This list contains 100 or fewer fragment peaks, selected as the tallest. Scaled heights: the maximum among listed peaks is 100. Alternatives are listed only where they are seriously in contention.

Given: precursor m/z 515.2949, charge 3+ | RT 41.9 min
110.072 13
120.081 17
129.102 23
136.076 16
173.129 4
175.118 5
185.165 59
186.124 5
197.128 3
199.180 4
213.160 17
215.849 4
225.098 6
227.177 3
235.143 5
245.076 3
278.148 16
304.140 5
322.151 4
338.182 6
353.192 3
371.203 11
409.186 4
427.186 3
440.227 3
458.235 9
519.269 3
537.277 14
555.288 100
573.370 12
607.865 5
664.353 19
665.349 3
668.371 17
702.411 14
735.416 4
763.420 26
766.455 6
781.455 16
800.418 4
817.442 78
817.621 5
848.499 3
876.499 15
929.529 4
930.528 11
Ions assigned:
y3: 371.20
y4: 458.24
y5: 555.29
y5²⁺: 278.15
y6: 668.37
y7: 781.46
b2: 186.12
b6: 664.35
b7: 763.42
b8: 876.50
y1-H2O: 129.10
y3-H2O: 353.19
y4-H2O: 440.23
y5-H2O: 537.28
y13-NH3²⁺: 735.42
a8: 848.50
internal VL-CO: 185.17
internal LL-CO: 199.18
internal VL: 213.16
internal SH: 225.10
internal LL: 227.18
internal PSH-H2O: 304.14
internal PSH: 322.15
imm. H: 110.07
imm. F: 120.08
Best hit: GKLSMFVLLPSHSK
Chance of being right: 99%
Mods: none
Chemical formula: C71H118N18O18S
Mass error: +2.4 ppm
Intensity explained: 67%
Cleavages seen: 7 of 13
Observed mass: 1542.863 Da
Stretches of unproven order: G1-K2, L3-F6, H12-K14

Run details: Experimental condition: organism: biofilm bacterial community (Sphingomonas, Caulobacter, Acidovorax); material: biofilm scraped from pool wall; setting: storage pool for radioactive materials in a nuclear facility. The peptides result from digestion with trypsin. For these measurements the instrument was Q Exactive HF.